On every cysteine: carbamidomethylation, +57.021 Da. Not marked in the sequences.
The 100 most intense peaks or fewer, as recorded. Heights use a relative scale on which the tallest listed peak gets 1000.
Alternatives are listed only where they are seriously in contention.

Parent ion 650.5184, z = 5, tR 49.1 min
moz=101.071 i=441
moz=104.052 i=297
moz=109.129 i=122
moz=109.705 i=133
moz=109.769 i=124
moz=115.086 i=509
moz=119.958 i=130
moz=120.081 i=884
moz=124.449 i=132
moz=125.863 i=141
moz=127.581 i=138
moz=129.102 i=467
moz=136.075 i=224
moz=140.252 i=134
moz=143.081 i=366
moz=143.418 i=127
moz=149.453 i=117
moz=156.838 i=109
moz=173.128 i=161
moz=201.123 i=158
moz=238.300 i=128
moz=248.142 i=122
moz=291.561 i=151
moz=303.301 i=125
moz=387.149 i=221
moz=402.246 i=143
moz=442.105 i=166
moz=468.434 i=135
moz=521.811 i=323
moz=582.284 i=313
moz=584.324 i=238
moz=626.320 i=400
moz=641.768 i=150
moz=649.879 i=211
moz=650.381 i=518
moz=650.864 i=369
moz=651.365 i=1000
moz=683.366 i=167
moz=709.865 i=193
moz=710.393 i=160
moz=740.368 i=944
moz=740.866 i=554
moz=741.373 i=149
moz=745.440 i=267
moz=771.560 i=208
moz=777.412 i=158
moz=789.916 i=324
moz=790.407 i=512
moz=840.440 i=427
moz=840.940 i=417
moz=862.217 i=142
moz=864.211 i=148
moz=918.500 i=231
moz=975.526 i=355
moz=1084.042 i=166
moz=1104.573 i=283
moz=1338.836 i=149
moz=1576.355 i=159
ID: AAEDYGVIKTDMFQTVDLFEGKDMAAVQR (confidence 90%)
PTMs: none | Molecular formula: C142H222N36O47S2 | Mass error: +0.8 ppm | Intensity explained: 48% | Protein match: Transgelin (TAGLN, Q01995) | Precursor neutral mass: 3247.556 Da | Order not shown by the fragments: E3-D4, Y5-D11, M12-Q14, D17-L18, F19-E20, K22-A26, V27-R29
Labelled peaks: y13²⁺ at 740.368 | F immonium at 120.081 | y13²⁺ 13C at 740.866 | a2 at 115.086 | Q immonium at 101.071 | y15²⁺ at 840.440 | y15²⁺ 13C at 840.940 | y11²⁺ at 626.320 | b2 at 143.081 | y9 at 975.526 | y14²⁺ at 789.916 | b11²⁺ at 582.284 | M immonium at 104.052 | y8 at 918.500 | Y immonium at 136.075 | b4 at 387.149 | internal TV-CO at 173.128 | internal TV at 201.123 | y13²⁺ 13C2 at 741.373 | y3 at 402.246

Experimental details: The biological source of the sample is Homo sapiens. The sample was digested using trypsin. Fragmentation was done with HCD.